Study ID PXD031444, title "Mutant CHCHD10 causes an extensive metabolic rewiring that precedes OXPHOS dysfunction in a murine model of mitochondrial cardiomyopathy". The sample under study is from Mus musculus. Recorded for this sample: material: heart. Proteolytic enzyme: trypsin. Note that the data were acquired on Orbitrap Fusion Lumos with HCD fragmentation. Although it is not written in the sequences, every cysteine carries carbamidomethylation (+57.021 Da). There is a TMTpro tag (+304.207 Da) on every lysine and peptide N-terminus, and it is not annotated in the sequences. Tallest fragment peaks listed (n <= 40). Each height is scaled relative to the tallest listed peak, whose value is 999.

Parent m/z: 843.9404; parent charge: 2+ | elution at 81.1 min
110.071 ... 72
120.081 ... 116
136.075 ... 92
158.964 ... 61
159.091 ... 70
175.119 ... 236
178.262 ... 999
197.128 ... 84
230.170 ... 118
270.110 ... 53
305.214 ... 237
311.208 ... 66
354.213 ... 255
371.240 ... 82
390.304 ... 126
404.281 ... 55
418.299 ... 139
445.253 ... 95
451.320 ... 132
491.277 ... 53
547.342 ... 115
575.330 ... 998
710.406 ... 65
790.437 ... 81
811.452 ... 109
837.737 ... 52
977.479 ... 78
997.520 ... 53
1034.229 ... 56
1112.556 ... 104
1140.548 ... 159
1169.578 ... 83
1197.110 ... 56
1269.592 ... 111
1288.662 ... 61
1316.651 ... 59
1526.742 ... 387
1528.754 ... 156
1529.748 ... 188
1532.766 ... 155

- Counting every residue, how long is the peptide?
  Peptide length = 11 residues.

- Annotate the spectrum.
  120.08 = imm(F); 136.08 = imm(Y); 159.09 = imm(W); 175.12 = y1+; 197.13 = internal PV; 305.21 = tag ion; 354.21 = y3-NH3+; 371.24 = y3+; 390.30 = a1+; 418.30 = b1+; 547.34 = b2+; 575.33 = y5+; 710.41 = b3+; 811.45 = b4+; 977.48 = y8+; 1112.56 = b6+; 1140.55 = y9+; 1169.58 = b7+; 1269.59 = y10+; 1316.65 = b8+

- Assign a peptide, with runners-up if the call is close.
  IEYTWDGFPVR, 0.90